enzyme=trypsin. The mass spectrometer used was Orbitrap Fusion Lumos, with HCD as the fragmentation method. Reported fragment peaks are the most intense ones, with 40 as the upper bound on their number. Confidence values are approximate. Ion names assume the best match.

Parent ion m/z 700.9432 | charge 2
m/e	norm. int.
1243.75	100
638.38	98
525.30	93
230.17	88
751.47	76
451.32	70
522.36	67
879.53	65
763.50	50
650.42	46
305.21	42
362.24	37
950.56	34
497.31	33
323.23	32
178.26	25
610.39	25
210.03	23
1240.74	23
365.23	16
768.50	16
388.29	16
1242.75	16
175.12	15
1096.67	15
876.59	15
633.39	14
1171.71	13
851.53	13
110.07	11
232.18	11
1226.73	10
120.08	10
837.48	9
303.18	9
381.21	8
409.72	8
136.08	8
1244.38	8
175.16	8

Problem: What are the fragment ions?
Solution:
451.32,y1 +K(tmtpro)
522.36,y2 +A
650.42,y3 +Q
763.50,y4 +L
876.59,y5 +I
362.24,b1 +(tmtpro)-G
525.30,b2 +Y
638.38,b3 +I
751.47,b4 +L
879.53,b5 +Q
950.56,b6 +A
633.39,y3-NH3
497.31,a2
610.39,a3
851.53,a5
136.08,imm Y
305.21,tag ion

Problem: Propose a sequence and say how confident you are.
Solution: (tmtpro)-GYILQAK(tmtpro)
Reliability: 99%

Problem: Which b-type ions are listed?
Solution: b1, b2, b3, b4, b5 and b6.

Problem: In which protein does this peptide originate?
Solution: Glutamate--cysteine ligase regulatory subunit (Gclm, O09172), residues 264 to 270.